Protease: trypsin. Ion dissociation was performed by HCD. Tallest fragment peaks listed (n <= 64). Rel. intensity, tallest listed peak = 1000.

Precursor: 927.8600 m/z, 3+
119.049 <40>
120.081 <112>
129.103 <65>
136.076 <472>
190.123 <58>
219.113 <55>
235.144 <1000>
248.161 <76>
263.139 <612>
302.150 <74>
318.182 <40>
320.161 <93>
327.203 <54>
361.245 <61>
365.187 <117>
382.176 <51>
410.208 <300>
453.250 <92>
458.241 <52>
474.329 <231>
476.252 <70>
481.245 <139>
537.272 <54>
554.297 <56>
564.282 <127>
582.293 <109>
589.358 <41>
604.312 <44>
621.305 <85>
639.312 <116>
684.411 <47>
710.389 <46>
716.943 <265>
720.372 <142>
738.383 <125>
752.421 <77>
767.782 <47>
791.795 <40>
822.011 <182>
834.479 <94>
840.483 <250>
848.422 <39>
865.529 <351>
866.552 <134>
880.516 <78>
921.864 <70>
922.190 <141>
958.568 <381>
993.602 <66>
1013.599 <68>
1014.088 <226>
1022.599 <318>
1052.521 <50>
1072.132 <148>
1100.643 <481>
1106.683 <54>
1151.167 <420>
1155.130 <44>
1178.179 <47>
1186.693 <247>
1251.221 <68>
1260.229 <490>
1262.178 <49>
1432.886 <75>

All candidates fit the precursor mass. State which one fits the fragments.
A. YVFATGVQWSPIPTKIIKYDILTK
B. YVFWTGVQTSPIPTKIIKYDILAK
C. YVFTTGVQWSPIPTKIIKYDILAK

A

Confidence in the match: near certain
Fragment ions: [(120.081, "immonium F"), (129.103, "y1-H2O"), (136.076, "immonium Y"), (219.113, "internal FA"), (235.144, "a2"), (248.161, "y2"), (263.139, "b2"), (302.150, "internal FAT-H2O"), (318.182, "internal VFA"), (320.161, "internal FAT"), (327.203, "internal PTK"), (361.245, "y3"), (410.208, "b3"), (453.250, "a4"), (474.329, "y4"), (481.245, "b4"), (554.297, "a5"), (564.282, "b5-H2O"), (582.293, "b5"), (589.358, "y5"), (621.305, "b6-H2O"), (639.312, "b6"), (710.389, "a7"), (716.943, "y12²⁺"), (720.372, "b7-H2O"), (738.383, "b7"), (752.421, "y6"), (822.011, "y14²⁺"), (840.483, "y22³⁺"), (865.529, "y15²⁺"), (880.516, "y7"), (921.864, "p-H2O³⁺"), (922.190, "p-NH3³⁺"), (958.568, "y16²⁺"), (993.602, "y8"), (1013.599, "y17-H2O²⁺"), (1014.088, "y17-NH3²⁺"), (1022.599, "y17²⁺"), (1052.521, "b9"), (1072.132, "y18²⁺"), (1100.643, "y19²⁺"), (1106.683, "y9"), (1151.167, "y20²⁺"), (1178.179, "y21-NH3²⁺"), (1186.693, "y21²⁺"), (1251.221, "y22-H2O²⁺"), (1260.229, "y22²⁺"), (1432.886, "y12")]